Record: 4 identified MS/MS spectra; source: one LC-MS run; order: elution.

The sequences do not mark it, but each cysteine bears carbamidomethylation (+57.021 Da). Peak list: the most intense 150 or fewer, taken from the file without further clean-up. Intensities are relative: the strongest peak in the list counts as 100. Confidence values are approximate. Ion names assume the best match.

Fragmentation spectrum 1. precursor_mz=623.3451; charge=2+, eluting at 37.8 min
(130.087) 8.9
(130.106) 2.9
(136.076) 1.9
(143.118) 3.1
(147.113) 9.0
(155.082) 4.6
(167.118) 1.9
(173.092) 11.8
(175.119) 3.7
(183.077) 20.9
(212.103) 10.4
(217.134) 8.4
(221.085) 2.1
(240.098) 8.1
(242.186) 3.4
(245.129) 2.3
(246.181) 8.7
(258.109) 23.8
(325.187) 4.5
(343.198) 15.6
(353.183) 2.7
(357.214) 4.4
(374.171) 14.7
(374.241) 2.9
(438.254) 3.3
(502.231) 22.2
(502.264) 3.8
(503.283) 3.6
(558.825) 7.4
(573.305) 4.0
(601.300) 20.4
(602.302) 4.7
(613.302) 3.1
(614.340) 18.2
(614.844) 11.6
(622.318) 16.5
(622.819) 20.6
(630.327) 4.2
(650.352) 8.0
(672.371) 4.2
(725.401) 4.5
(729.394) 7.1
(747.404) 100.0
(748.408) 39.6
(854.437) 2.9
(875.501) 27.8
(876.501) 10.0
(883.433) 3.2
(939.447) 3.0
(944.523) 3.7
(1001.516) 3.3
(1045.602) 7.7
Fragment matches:
* 147.113 = y1 +K
* 246.181 = y2 +V
* 374.241 = y3 +Q
* 503.283 = y4 +E
* 650.352 = y5 +F
* 747.404 = y6 +P
* 875.501 = y7 +K
* 438.254 = y7^2
* 1045.602 = y9 +GL
* 558.825 = y10^2 +A
* 258.109 = b3 +EAG
* 130.087 = y1-NH3
* 357.214 = y3-NH3
* 729.394 = y6-H2O
* 183.077 = b2-H2O
* 240.098 = b3-H2O
* 353.183 = b4-H2O
* 725.401 = b7-H2O
* 854.437 = b8-H2O
* 173.092 = a2
* 614.340 = prec-H2O^2
* 217.134 = int(PF-CO)
* 242.186 = int(LK)
* 245.129 = int(PF)
* 374.171 = int(PFE)
* 502.231 = int(PFEQ)
* 502.264 = int(KPFE)
* 601.300 = int(PFEQV)
* 602.302 = int(PFEQV) 13C
* 614.844 = prec-H2O^2 13C
* 748.408 = y6 13C
* 876.501 = y7 13C
Candidates, best first:
#1 EAGLKPFEQVK (prob. 99%)
Cleavages seen: 10 of 10
Source protein: Long-chain-fatty-acid--CoA ligase 1 (Acsl1, P41216)

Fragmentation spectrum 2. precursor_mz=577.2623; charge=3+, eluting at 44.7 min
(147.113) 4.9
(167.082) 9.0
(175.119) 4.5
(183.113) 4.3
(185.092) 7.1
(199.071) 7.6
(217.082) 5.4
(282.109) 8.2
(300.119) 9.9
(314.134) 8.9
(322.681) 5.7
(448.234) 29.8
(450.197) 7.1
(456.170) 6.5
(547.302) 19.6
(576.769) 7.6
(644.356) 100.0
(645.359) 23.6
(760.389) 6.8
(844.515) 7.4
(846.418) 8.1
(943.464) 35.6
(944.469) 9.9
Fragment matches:
* 175.119 = y1 +R
* 448.234 = y3 +LC
* 547.302 = y4 +V
* 644.356 = y5 +P
* 322.681 = y5^2
* 846.418 = y7 +SD
* 943.464 = y8 +P
* 456.170 = b5-H2O
* 167.082 = int(PS-H2O)
* 185.092 = int(PS)
* 199.071 = int(ES-H2O)
* 217.082 = int(ES)
* 282.109 = int(PSD-H2O)
* 300.119 = int(PSD)
* 314.134 = int(SEP)
* 645.359 = y5 13C
* 944.469 = y8 13C
Candidates, best first:
#1 AGESEPSEPSDPVLCR (prob. 90%)
Cleavages seen: 6 of 15
Source protein: Titin (Ttn, A2ASS6)

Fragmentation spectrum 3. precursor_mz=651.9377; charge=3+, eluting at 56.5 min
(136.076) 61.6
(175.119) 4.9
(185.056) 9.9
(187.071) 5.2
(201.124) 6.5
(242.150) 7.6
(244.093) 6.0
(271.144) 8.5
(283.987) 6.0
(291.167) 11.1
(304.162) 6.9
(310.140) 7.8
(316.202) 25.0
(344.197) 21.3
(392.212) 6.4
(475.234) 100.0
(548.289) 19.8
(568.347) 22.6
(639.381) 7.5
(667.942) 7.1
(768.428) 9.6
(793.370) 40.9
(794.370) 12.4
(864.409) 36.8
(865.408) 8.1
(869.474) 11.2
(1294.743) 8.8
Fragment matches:
* 291.167 = y3 +SGK
* 392.212 = y4 +T
* 304.162 = y6^2 +NT
* 793.370 = y8 +GE
* 864.409 = y9 +A
* 136.076 = imm. Y
* 794.370 = y8 13C
* 865.408 = y9 13C
Candidates, best first:
#1 DDEGEYAFYAGENTTSGK (prob. 90%)
Cleavages seen: 5 of 17
Source protein: Titin (Ttn, A2ASS6)
Probably mixed in: VAPEEHPTLLTEAPLNPK [z=3] - y5 568.347, y6 639.381, y7 768.428, y8 869.474

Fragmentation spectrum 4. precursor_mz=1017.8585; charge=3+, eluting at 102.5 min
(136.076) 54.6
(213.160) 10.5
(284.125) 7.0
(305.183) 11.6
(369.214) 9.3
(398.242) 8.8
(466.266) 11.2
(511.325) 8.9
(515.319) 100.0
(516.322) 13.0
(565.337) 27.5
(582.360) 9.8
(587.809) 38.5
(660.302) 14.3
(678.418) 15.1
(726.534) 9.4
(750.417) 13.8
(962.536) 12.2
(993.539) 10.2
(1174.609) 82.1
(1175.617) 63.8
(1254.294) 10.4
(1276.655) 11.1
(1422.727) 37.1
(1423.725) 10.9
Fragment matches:
* 305.183 = y3 +SAK
* 515.319 = y5 +PL
* 962.536 = y9
* 1174.609 = y11 +PD
* 587.809 = y11^2
* 1422.727 = y13 +FT
* 213.160 = b2 +LV
* 511.325 = b5 +IAN
* 582.360 = b6 +A
* 565.337 = b6-NH3
* 678.418 = b7-NH3
* 284.125 = int(PDA)
* 369.214 = int(PLSA)
* 398.242 = int(VIAN)
* 660.302 = int(PDAYNV)
* 136.076 = imm. Y
* 516.322 = y5 13C
* 1175.617 = y11 13C
* 1423.725 = y13 13C
Candidates, best first:
#1 LVIANALIEDEGEYVFTPDAYNVPLSAK (prob. 90%)
Cleavages seen: 8 of 27
Source protein: Myosin-binding protein C, slow-type (Mybpc1, A0A571BEN1)

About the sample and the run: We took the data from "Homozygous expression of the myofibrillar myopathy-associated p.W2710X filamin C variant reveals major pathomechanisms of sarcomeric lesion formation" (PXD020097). Source species: Mus musculus. Recorded for this sample: material: soleus muscle fiber sarcoplasm, laser-microdissected; extract: tryptic digest. Digestion protease: trypsin. The peptides were measured on Q Exactive.